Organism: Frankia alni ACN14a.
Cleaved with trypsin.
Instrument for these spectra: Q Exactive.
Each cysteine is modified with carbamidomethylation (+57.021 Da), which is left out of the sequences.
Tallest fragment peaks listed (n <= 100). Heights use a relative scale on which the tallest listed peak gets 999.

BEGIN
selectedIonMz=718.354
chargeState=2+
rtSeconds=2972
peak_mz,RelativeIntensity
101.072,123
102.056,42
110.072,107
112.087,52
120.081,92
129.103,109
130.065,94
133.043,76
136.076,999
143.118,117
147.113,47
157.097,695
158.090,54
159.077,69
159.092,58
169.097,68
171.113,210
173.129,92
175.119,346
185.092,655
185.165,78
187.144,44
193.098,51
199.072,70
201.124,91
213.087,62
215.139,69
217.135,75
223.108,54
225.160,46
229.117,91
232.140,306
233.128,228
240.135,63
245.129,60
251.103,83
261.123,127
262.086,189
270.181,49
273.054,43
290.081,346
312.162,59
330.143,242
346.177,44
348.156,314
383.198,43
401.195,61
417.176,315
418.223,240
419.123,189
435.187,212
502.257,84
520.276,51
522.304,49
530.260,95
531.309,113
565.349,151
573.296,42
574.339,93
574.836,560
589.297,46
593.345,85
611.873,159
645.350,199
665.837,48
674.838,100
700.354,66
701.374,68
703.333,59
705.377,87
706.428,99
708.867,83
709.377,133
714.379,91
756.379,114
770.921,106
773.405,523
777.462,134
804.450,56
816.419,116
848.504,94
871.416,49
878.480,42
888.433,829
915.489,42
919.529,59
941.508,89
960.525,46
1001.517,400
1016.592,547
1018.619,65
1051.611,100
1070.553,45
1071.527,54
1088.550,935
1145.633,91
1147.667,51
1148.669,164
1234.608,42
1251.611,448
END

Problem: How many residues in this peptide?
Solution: 12 residues.

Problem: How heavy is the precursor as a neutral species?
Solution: Using (m/z − 1.00728) × 2, the mass is 1434.693 Da.

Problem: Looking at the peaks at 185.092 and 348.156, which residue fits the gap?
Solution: With a residue mass of 163.063, tyrosine (Y) matches the gap of 163.064.

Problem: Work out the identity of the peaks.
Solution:
immonium Q	101.072
immonium R-17	112.087
immonium Y	136.076
a_2	157.097
y_1-17	158.090
immonium W	159.092
int SI-28	173.129
y_1	175.119
b_2	185.092
int SI	201.124
int YS-28	223.108
int ID	229.117
y_2	232.140
int PY-28	233.128
int YS	251.103
int PY	261.123
b_3-18	330.143
b_3	348.156
y_3-17	401.195
b_4-18	417.176
y_3	418.223
b_4	435.187
b_5-18	530.260
y_4	531.309
y_5	645.350
y_11-18^2	665.837
y_11^2	674.838
y_6-17	756.379
y_6	773.405
y_7	888.433
y_8	1001.517
y_9-17	1071.527
y_9	1088.550
y_10	1251.611

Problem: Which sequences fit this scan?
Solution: SPYSIDQNLWGR
Conf.: 0.99
Next best: none found
Probably mixed in: VAVETLITTGQVHVAGEVTTK (3+, m/z 718.40): y_1 147.113, b_2 171.113, b_3 270.181, y_7 705.377, y_8 804.450, y_9 941.508